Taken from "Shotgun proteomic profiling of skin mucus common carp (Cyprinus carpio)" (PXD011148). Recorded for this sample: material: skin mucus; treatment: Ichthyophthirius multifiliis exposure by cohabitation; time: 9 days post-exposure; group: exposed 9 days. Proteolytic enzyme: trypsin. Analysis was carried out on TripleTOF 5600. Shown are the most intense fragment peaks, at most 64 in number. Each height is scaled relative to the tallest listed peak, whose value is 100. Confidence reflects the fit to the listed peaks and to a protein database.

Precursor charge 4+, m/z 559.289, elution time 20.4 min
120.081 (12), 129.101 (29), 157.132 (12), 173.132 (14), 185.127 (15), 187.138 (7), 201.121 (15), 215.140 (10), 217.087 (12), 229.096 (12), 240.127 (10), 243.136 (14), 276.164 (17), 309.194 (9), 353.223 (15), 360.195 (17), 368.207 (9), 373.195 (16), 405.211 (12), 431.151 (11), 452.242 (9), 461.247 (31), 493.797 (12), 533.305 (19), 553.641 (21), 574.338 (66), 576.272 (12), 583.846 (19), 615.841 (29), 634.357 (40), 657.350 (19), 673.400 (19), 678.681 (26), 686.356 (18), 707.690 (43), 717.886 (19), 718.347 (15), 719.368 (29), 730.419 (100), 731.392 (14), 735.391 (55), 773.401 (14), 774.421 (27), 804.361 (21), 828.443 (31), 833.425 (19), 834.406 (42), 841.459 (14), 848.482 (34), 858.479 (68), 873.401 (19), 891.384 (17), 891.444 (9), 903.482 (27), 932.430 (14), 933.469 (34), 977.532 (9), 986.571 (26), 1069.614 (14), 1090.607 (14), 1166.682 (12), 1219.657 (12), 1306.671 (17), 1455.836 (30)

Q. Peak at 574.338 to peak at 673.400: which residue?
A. Gap of 99.062 observed, consistent with residue mass 99.068 for valine (V).

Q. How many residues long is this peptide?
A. Its length is 21 residues.

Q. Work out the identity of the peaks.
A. {"y7+": 730.42, "y8+": 858.48, "y5+": 574.34, "y20+++": 707.69, "y4+": 461.25, "y11++": 615.84, "y16++": 903.48, "y19+++": 678.68, "y9+": 986.57, "y6+": 673.40, "y13++": 717.89, "y3+": 360.20, "b2+": 201.12, "y14-NH3++": 773.40, "y8-NH3+": 841.46, "a2+": 173.13, "y10-CH4SO+": 1069.61, "int(GGN)": 229.10, "y9++": 493.80, "immonium F": 120.08}

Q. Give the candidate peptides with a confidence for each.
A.
#1 ISGGNDKQGFPM(+15.99)KQGVLTQGR | very strong